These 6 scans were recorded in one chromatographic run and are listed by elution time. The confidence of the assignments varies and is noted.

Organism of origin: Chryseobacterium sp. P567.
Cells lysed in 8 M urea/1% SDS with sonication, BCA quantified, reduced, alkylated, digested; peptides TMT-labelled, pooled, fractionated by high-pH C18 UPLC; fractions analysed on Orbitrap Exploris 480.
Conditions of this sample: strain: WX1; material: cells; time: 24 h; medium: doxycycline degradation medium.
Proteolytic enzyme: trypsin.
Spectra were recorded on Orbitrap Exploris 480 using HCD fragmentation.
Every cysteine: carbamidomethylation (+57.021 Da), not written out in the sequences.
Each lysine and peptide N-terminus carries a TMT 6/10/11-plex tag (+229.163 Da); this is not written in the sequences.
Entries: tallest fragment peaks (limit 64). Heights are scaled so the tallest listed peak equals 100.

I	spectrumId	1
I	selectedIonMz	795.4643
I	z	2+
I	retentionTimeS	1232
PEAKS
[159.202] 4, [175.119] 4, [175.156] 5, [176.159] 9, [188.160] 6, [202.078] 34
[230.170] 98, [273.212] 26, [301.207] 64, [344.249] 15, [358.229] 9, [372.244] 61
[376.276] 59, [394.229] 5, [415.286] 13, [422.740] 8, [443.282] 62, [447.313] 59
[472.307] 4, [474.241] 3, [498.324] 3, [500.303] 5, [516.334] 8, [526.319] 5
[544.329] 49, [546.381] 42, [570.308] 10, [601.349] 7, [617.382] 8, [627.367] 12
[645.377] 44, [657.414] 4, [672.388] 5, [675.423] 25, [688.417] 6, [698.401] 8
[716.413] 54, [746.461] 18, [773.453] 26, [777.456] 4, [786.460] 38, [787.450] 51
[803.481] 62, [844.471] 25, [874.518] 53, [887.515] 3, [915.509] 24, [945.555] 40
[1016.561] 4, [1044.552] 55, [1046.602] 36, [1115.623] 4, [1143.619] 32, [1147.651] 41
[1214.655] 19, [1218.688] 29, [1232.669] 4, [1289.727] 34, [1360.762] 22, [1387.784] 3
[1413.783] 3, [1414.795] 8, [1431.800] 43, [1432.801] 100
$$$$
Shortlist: {"AAATTAAGAEVAK": "99%"}
Precursor mass error: -3.1 ppm
Backbone bonds with an ion: 12 of 12
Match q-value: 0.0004
Neutral mass: 1588.914 Da
Termini: one end was not made by the enzyme
Annotation: whole tag at 230.170, b1 at 301.207, y6 at 803.481, b3 at 443.282, b2 at 372.244, y2 at 447.313, y1 at 376.276, b10 at 1044.552, b6 at 716.413, y7 at 874.518, b7 at 787.450, b4 at 544.329, b5 at 645.377, y3 at 546.381, y10 at 1147.651, y8 at 945.555, precursor-H2O++ at 786.460, y9 at 1046.602, y12 at 1289.727, b11 at 1143.619, y11 at 1218.688, a1 at 273.212, b8 at 844.471, y4 at 675.423, b9 at 915.509, b12 at 1214.655, y5 at 746.461, a2 at 344.249, a3 at 415.286, b5-H2O at 627.367, a5 at 617.382, b6-H2O at 698.401, a4 at 516.334, a6 at 688.417, b4-H2O at 526.319, y4-H2O at 657.414, a11 at 1115.623, a10 at 1016.561, a9 at 887.515

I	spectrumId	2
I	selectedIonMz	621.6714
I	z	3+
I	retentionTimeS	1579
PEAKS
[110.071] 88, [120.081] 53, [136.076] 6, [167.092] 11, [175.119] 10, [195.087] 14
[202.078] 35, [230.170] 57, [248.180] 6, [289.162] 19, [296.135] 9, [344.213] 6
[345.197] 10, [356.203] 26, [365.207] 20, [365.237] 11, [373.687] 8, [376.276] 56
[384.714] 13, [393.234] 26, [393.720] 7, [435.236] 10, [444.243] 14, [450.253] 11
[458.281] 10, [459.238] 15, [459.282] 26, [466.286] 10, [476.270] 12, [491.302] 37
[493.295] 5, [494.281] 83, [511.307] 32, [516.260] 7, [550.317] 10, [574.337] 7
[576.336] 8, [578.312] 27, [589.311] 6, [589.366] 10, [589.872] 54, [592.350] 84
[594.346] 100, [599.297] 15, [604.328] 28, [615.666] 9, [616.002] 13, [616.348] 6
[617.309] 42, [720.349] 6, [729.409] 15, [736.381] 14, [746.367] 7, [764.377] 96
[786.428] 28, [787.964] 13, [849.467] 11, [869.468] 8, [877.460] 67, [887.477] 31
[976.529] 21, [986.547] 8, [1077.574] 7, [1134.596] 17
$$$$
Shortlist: {"NDGTFLVTGHTDK": "99%"}
Precursor mass error: -0.9 ppm
Backbone bonds with an ion: 12 of 12
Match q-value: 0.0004
Neutral mass: 1861.992 Da
Termini: one end was not made by the enzyme
Annotation: b5 at 764.377, imm. H at 110.071, y3 at 592.350, b6 at 877.460, whole tag at 230.170, y1 at 376.276, imm. F at 120.081, b4 at 617.309, y2 at 491.302, y6 at 887.477, y5 at 786.428, y4-H2O++ at 356.203, b7 at 976.529, y4++ at 365.207, b9 at 1134.596, y4 at 729.409, b2 at 459.238, b4-H2O at 599.297, internal GH at 195.087, a5 at 736.381, y6++ at 444.243, y5-H2O++ at 384.714, precursor-NH3+++ at 616.002, internal GH-CO at 167.092, a6 at 849.467, y8++ at 550.317, y6-H2O++ at 435.236, precursor-H2O+++ at 615.666, internal TGH at 296.135, y7 at 986.547, y6-H2O at 869.468, b3 at 516.260, y5++ at 393.720, y3-H2O at 574.337, b5-H2O at 746.367, b8 at 1077.574, b1 at 344.213, a4 at 589.311

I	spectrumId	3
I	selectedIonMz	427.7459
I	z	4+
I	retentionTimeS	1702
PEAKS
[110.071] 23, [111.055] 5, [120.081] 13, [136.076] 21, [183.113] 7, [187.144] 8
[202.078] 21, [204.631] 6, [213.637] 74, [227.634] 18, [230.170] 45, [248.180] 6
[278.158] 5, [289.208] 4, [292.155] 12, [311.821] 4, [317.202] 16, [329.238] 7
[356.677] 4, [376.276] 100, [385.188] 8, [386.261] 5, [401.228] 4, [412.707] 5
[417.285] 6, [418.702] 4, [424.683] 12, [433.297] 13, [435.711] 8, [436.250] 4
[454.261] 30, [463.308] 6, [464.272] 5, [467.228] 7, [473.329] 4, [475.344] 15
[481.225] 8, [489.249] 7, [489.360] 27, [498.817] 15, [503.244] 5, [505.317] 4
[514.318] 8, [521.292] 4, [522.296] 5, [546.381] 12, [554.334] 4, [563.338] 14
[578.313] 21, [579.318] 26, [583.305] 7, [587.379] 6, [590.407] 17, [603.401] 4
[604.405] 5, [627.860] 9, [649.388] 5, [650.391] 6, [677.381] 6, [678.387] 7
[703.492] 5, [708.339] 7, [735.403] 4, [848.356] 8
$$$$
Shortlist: not identified
Neutral mass: 1706.954 Da

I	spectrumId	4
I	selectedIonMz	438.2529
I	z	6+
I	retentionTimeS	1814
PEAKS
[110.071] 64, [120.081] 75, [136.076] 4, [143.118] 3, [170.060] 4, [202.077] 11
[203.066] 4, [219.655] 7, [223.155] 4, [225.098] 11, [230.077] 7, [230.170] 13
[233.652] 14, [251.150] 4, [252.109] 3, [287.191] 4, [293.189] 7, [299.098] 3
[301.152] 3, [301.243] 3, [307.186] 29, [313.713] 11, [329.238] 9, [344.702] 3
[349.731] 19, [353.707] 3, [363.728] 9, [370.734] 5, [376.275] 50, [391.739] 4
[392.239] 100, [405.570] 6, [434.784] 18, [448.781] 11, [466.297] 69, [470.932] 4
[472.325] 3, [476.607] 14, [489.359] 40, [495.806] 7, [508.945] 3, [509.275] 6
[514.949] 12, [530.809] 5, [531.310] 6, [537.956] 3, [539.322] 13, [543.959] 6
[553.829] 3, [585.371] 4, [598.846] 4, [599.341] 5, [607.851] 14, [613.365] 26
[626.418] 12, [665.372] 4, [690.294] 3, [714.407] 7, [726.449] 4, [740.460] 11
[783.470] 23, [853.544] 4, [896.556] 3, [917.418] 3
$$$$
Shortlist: {"VHFIGLVSN[Deamidated]GGVHSHINHLK": "95%"}
Precursor mass error: -0.6 ppm
Backbone bonds with an ion: 17 of 19
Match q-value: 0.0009
Neutral mass: 2623.474 Da
Annotation: b5++ at 392.239, imm. F at 120.081, b2 at 466.297, imm. H at 110.071, y1 at 376.275, y2 at 489.359, b3++ at 307.186, b3 at 613.365, b5 at 783.470, y11+++ at 476.607, b2++ at 233.652, y8++ at 607.851, whole tag at 230.170, y7++ at 539.322, y3 at 626.418, y12+++ at 514.949, y4 at 740.460, y3++ at 313.713, b6++ at 448.781, internal HS at 225.098, b4++ at 363.728, b1 at 329.238, y6++ at 495.806, internal N[Deamidated]GG at 230.077, y11++ at 714.407, y7-NH3++ 13C at 531.310, y13+++ at 543.959, y8+++ at 405.570, y7-NH3++ at 530.809, y4++ at 370.734, b9++ at 599.341, y5 at 853.544, internal HI-CO at 223.155, a3 at 585.371, b4 at 726.449, y8-H2O++ at 598.846, internal SN[Deamidated] at 203.066, internal HI at 251.150, a1 at 301.243, b6 at 896.556, internal NH at 252.109

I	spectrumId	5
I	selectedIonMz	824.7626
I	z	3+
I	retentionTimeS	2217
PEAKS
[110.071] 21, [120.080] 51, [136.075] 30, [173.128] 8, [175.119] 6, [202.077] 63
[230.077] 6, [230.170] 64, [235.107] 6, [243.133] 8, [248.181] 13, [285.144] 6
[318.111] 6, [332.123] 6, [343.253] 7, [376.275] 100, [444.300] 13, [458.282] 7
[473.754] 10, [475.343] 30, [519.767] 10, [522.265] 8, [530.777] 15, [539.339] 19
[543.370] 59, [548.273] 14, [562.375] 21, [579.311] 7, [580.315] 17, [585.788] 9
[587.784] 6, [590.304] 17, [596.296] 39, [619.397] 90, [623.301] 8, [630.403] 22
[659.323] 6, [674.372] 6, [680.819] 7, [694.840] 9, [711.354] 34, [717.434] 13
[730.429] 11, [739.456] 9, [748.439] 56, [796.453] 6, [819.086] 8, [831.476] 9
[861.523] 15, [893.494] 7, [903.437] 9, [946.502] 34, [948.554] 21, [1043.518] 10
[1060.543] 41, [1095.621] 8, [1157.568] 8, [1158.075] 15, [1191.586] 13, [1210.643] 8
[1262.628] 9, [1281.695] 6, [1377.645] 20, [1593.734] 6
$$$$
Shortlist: {"NLVGSNDNM[Oxidation]ADFSLEGSVK isolated at M+1": "90%"}
Backbone bonds with an ion: 10 of 18
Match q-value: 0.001
Neutral mass: 2471.266 Da (M+1 peak)
Annotation: y1 at 376.275, y4 at 619.397, whole tag at 230.170, y5 at 748.439, imm. F at 120.080, y2 at 475.343, y7 at 948.554, y3 at 562.375, b3-NH3 at 539.339, y6 at 861.523, y5-H2O at 730.429, y8 at 1095.621, y9 at 1210.643, b6-H2O at 796.453, y10 at 1281.695

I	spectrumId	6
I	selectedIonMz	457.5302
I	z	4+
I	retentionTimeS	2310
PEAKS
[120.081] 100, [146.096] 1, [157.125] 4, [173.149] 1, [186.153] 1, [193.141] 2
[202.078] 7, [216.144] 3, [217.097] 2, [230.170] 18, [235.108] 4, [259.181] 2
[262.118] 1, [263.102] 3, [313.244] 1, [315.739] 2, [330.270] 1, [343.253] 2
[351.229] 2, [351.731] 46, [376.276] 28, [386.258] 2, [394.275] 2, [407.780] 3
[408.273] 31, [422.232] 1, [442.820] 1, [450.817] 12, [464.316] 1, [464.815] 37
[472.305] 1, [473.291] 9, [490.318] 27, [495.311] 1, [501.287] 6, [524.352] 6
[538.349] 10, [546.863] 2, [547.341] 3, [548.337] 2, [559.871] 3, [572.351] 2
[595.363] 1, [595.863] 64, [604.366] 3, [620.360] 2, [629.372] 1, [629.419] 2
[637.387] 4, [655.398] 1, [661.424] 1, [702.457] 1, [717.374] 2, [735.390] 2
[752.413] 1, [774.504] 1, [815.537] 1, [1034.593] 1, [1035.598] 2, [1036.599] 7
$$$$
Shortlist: {"KDILFDFNK": "99%"}
Precursor mass error: +0.3 ppm
Backbone bonds with an ion: 7 of 8
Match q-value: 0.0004
Neutral mass: 1826.092 Da
Termini: one end was not made by the enzyme
Annotation: imm. F at 120.081, b6++ at 595.863, b2++ at 351.731, b4++ at 464.815, b3++ at 408.273, y1 at 376.276, y2 at 490.318, whole tag at 230.170, b5++ at 538.349, y2-NH3 at 473.291, internal FD-CO at 235.108, y3 at 637.387, internal FD at 263.102, y3-NH3 at 620.360, y4-NH3 at 735.390, y4 at 752.413, y2-H2O at 472.305, b2 at 702.457, b3 at 815.537, internal FN at 262.118